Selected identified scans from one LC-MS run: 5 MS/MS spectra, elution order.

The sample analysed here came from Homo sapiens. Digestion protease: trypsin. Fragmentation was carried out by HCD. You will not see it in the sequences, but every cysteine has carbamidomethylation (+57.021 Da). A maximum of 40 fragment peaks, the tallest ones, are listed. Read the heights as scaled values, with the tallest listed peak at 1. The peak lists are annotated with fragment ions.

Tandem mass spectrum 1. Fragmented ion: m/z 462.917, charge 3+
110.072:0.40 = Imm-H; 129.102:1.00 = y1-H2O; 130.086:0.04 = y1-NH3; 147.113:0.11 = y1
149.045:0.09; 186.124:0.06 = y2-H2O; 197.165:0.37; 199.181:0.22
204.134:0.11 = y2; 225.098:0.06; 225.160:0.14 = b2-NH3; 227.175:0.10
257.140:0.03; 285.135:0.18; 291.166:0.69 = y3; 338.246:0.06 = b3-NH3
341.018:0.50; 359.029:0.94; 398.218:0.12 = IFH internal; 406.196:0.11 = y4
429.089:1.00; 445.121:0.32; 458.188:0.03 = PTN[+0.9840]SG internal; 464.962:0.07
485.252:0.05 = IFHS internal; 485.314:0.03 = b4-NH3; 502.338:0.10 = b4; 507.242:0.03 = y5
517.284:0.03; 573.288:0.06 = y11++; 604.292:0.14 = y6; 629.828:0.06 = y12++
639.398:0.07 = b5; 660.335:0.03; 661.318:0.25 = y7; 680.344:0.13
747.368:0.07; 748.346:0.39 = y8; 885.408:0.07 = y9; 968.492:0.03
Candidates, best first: {"KIIFHSGPTN[+0.9840]SGK": "high, 99%"}
Modified residues: deamidation on N10
Cleavages seen: 11 of 12
Organism: Homo sapiens

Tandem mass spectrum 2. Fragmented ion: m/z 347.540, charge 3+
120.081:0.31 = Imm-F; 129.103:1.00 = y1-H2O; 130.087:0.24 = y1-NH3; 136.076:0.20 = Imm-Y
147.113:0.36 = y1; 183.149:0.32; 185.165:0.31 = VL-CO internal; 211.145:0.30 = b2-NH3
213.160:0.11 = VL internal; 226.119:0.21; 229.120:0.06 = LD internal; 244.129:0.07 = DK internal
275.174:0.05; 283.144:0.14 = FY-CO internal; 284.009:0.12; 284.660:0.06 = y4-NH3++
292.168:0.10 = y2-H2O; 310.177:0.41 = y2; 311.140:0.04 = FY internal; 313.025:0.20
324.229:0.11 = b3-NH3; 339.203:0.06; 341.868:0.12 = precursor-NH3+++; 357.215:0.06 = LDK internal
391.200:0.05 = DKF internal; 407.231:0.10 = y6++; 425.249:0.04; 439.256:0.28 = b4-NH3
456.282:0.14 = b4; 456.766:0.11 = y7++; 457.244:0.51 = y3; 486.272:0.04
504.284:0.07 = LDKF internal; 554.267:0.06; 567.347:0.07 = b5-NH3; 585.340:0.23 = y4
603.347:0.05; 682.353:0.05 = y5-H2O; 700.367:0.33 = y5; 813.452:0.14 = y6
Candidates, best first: {"KVLDKFYK": "fairly high, 90%"}
Modified residues: none
Cleavages seen: 7 of 7
Organism: Homo sapiens

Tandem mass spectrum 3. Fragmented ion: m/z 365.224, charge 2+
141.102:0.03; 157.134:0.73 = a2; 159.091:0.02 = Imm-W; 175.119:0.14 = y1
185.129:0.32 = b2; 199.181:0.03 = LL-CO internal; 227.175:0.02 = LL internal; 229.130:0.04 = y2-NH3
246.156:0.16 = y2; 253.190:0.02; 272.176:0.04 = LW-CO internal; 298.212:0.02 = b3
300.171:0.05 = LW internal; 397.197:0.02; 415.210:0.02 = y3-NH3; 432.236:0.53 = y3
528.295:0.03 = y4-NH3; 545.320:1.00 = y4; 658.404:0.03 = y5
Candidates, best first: {"ALLWAR": "high, 99%"}
Modified residues: none
Cleavages seen: 5 of 5
Organism: Homo sapiens

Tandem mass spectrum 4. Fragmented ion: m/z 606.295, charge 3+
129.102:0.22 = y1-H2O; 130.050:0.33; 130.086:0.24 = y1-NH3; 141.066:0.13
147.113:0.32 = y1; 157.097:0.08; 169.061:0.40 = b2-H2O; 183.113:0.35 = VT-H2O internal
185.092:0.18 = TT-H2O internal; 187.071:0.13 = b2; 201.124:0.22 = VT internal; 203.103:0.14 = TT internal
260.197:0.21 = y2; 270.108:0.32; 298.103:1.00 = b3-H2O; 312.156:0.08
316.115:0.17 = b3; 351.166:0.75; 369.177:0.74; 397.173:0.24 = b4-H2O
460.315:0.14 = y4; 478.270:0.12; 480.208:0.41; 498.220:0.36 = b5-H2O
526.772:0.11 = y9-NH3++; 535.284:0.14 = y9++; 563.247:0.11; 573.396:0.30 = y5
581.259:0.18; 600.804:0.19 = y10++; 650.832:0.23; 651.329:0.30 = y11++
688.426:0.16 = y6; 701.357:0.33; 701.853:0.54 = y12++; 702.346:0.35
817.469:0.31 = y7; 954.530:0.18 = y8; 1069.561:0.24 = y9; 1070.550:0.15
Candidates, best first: {"EGEVTTMN[+0.9840]HEDLSLLK": "high, 99%"}
Modified residues: deamidation on N8
Cleavages seen: 13 of 15
Organism: Homo sapiens

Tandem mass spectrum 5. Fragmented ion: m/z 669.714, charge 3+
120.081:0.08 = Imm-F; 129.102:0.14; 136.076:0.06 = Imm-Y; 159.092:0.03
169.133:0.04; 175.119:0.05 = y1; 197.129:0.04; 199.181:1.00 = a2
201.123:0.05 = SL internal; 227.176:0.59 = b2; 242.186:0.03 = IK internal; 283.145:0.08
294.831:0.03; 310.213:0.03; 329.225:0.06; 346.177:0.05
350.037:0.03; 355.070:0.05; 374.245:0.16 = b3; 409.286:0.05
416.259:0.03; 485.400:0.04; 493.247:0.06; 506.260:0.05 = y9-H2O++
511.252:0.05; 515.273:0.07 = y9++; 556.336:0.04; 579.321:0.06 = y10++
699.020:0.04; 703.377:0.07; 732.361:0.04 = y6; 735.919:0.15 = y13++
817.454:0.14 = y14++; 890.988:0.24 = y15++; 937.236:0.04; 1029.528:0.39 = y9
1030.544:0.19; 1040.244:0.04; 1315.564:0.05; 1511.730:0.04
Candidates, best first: {"IIFYSLIKPSINEKGER": "fairly high, 90%"}
Modified residues: none
Cleavages seen: 7 of 16
Organism: Homo sapiens